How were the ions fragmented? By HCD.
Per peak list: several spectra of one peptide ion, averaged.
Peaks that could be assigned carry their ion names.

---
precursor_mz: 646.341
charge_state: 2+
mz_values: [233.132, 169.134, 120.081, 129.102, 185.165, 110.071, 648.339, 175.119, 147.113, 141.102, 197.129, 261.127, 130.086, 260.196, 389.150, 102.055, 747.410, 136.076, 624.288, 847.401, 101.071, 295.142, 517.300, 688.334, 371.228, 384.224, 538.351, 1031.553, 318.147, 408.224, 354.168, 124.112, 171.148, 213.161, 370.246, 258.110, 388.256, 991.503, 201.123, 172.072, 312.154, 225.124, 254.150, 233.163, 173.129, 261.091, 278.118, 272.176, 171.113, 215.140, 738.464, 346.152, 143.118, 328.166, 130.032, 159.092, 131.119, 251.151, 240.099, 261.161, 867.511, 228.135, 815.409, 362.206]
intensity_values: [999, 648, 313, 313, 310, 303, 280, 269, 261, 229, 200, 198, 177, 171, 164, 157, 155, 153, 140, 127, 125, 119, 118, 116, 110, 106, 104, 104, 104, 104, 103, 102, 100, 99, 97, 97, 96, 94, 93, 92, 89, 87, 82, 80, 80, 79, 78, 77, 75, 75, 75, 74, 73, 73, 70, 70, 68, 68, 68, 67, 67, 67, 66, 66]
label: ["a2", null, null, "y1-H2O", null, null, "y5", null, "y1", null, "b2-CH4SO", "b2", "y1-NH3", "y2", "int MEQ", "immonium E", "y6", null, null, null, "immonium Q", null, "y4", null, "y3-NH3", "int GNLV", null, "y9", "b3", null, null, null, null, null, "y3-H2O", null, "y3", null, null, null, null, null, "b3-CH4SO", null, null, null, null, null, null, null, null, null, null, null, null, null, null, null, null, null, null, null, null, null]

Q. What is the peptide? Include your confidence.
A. M[+15.9949]IGNLVMEQLK (almost certain, 99%)

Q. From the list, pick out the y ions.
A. y1, y2, y3, y4, y5, y6 and y9.